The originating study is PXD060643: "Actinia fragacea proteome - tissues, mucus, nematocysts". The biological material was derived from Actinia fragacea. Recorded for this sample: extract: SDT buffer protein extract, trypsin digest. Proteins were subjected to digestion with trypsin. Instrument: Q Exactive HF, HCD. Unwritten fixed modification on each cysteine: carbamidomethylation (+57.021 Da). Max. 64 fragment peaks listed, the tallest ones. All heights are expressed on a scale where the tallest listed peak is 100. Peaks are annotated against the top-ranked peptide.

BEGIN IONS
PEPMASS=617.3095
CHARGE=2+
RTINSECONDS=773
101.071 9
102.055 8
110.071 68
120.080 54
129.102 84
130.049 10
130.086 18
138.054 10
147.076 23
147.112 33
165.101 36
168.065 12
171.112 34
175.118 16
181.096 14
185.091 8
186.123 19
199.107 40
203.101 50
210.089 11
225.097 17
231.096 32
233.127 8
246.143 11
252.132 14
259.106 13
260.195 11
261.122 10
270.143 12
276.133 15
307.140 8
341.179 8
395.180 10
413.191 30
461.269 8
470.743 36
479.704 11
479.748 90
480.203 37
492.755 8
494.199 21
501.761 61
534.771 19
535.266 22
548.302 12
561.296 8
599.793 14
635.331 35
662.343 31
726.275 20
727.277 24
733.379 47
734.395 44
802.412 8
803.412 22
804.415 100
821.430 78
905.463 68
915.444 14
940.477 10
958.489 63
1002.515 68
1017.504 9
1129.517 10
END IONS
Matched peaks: y1 at 147.112 | y2 at 260.195 | y5 at 461.269 | y6 at 548.302 | y7 at 635.331 | y8 at 734.395 | y9 at 821.430 | y10 at 958.489 | y10 2+ at 479.748 | b2 at 276.133 | b3 at 413.191 | y1-H2O at 129.102 | y1-NH3 at 130.086 | y10-H2O at 940.477 | y10-H2O 2+ at 470.743 | y11-H2O 2+ at 534.771 | y11-NH3 2+ at 535.266 | b2-NH3 at 259.106 | b3-H2O at 395.180 | internal-HS at 225.097 | imm(Q) at 101.071 | imm(H) at 110.071 | imm(F) at 120.080
Putative peptide: FQHSVSSGGSLK
Confidence: 90%
Molecular formula: C53H84N16O18
Monoisotopic mass: 1232.6149 Da
Matched intensity: 44%
Backbone bonds with an ion: 8 of 11
Order not fixed by the main ion series: F1-Q2, G8-S10